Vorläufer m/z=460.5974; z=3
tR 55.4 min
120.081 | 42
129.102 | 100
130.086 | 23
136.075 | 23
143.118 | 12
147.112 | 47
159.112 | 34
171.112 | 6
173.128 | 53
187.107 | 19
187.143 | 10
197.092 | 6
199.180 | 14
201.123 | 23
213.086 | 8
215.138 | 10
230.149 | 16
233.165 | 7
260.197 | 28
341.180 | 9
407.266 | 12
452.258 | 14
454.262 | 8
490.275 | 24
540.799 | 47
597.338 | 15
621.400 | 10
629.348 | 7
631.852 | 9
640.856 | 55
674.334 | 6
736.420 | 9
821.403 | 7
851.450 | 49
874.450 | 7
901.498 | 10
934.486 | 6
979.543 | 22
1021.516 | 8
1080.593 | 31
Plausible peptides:
- VSITKDDTLFLK - high, 99%
Mods: none
Monoisotopic mass: 1378.7708 Da
Backbone bonds with an ion: 10 of 11
Order not shown by the fragments: T8-L9
Labelled peaks:
F immonium	120.081
y1-H2O	129.102
y1-NH3	130.086
y1	147.112
a2	159.112
internal-SI-CO	173.128
b2	187.107
internal-IT-CO	187.143
internal-SI	201.123
internal-IT	215.138
internal-TK	230.149
y2	260.197
y3	407.266
y8²⁺	490.275
y9²⁺	540.799
y10²⁺	597.338
y5	621.400
y11-H2O²⁺	631.852
y11²⁺	640.856
y6	736.420
y7	851.450
y8	979.543
y9	1080.593

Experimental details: Protease: trypsin. Fragmented using HCD.